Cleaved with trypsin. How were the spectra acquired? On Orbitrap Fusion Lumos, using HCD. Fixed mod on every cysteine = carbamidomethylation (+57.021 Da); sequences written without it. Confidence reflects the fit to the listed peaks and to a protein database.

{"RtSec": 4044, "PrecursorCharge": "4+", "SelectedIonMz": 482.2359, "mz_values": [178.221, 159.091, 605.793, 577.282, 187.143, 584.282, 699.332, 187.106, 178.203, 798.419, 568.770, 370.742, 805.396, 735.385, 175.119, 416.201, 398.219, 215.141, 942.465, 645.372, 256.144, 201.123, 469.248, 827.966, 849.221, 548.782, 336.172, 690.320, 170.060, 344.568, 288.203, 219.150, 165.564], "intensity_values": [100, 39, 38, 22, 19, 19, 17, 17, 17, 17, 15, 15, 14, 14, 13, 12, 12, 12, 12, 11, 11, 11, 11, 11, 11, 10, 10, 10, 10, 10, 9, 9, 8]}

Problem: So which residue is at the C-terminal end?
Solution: Arginine, R.

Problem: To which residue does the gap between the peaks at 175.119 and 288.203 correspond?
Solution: Subtraction gives 113.084, which matches the residue mass of leucine or isoleucine (L/I) (113.084).

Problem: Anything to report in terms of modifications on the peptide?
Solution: Reportable modification: yes; a diglycine remnant of ubiquitin on K12.

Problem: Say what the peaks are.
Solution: 175.119: y1, 288.203: y2, 645.372: y4, 805.396: y5, 942.465: y6, 577.282: y8^2, 605.793: y9^2, 568.770: y8-NH3^2, 690.320: y10-NH3^2, 159.091: W immonium

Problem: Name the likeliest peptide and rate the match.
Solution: WFVPWGPNHCDK(+114.04)IR [high, 99%]

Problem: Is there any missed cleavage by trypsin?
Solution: None present.

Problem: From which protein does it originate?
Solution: Protein wntless homolog (WLS, Q5T9L3), residues 62 to 75.